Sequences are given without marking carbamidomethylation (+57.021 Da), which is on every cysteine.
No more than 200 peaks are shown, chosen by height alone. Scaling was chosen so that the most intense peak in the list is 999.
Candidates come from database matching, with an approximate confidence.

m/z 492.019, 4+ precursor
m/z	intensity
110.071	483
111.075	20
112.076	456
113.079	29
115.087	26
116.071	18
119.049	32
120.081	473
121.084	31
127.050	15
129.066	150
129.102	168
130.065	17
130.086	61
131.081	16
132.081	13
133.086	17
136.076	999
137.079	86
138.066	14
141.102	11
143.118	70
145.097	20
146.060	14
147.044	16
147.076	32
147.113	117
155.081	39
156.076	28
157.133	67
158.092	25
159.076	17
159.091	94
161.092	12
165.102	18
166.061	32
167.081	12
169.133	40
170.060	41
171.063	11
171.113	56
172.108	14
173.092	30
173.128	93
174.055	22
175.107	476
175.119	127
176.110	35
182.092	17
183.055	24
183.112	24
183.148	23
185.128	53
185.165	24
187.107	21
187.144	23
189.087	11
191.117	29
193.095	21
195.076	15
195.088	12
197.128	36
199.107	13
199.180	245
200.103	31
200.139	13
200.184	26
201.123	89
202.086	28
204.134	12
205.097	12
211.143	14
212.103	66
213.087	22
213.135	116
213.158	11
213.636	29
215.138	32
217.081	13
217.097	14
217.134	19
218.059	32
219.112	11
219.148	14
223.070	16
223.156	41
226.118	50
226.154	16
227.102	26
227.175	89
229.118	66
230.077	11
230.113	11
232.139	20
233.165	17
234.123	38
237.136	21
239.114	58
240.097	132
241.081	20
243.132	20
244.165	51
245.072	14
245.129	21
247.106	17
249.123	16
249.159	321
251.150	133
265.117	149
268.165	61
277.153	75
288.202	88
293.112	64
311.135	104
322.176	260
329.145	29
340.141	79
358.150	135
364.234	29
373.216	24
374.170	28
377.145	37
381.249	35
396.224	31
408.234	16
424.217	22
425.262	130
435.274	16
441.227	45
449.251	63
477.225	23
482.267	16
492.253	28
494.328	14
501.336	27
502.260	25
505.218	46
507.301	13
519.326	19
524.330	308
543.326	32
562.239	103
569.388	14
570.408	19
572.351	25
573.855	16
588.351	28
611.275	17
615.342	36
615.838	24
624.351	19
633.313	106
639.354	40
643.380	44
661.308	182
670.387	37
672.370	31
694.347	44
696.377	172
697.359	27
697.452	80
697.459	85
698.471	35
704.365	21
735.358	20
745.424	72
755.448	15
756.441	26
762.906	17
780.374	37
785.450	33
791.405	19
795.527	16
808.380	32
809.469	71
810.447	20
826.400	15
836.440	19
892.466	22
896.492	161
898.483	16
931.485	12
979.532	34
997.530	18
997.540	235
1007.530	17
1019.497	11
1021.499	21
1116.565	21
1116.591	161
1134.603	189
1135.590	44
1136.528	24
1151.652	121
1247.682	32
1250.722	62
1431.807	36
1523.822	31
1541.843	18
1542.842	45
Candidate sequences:
1. LYEQAILHTSLGDVHIR (very high)
Formula: C88H141N25O26; Intensity explained: 36%; Bonds covered: 13 of 16; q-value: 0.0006; Protein match: peptidylprolyl isomerase (LOC118265865, A0A2H1V350); Location: 465-481
Peaks accounted for: 110.071 H immonium, 111.075 H immonium isotope, 136.076 Y immonium, 137.079 Y immonium isotope, 158.092 y1-NH3, 175.119 y1, 213.135 y3 2+, 213.636 y3 2+ isotope, 249.159 a2, 277.153 b2, 288.202 y2, 311.135 internal EQA-H2O, 329.145 internal EQA, 364.234 internal ILH, 408.234 y3-NH3, 425.262 y3, 435.274 internal AILH, 507.301 y4-NH3, 524.330 y4, 615.342 y11-H2O 2+, 615.838 y11-H2O 2+ isotope, 624.351 y11 2+, 639.354 y5, 672.370 y12-NH3 2+, 696.377 y6, 809.469 y7, 836.440 y15-NH3 2+, 896.492 y8, 979.532 y9-H2O, 997.540 y9, 1116.591 y10-H2O, 1134.603 y10, 1247.682 y11, 1431.807 y13, 1541.843 y14-H2O, 1542.842 y14-NH3

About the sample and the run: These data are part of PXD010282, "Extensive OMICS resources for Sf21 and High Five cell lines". Organisms in this study: Spodoptera frugiperda and Trichoplusia ni. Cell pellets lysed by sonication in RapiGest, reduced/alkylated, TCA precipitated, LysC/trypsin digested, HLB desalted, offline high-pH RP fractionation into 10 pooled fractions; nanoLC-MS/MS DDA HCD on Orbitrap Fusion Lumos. The sample: strain: Sf21; material: cells; extract: tryptic peptides, high pH reversed-phase prefractionated; method: MaxQuant Andromeda peak list, HCD FTMS. Peptides were generated by digestion with trypsin. Charge deconvolution was applied to those fragments whose charge was readable.